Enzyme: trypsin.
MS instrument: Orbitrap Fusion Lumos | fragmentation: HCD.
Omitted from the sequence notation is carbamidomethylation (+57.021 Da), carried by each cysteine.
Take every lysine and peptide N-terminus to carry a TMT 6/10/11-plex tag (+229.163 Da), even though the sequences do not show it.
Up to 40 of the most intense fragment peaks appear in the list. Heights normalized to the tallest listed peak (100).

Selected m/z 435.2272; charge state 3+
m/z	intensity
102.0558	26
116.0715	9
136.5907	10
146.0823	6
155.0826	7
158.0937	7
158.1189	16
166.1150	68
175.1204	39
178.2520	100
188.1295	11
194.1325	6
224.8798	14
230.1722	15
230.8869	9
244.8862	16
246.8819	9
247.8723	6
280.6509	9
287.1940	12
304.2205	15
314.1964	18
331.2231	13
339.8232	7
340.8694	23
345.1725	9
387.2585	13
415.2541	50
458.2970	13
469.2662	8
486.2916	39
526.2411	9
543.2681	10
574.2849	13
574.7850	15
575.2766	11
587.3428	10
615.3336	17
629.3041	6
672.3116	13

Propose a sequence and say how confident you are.
GQAEENDRR
Estimated probability: 99%
Also possible: none

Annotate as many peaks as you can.
175.1204 (y1), 331.2231 (y2), 166.1150 (y2++), 280.6509 (y4++), 345.1725 (y5++), 287.1940 (b1), 415.2541 (b2), 486.2916 (b3), 615.3336 (b4), 158.0937 (y1-NH3), 314.1964 (y2-NH3), 543.2681 (y4-NH3), 672.3116 (y5-NH3), 469.2662 (b3-NH3), 387.2585 (a2), 458.2970 (a3), 587.3428 (a4), 102.0558 (Imm-E), 230.1722 (tag ion)

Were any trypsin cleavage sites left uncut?
Number missed: 1, directly after R8.

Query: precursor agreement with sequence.
Error +9.1 ppm vs. calculated m/z 435.2233.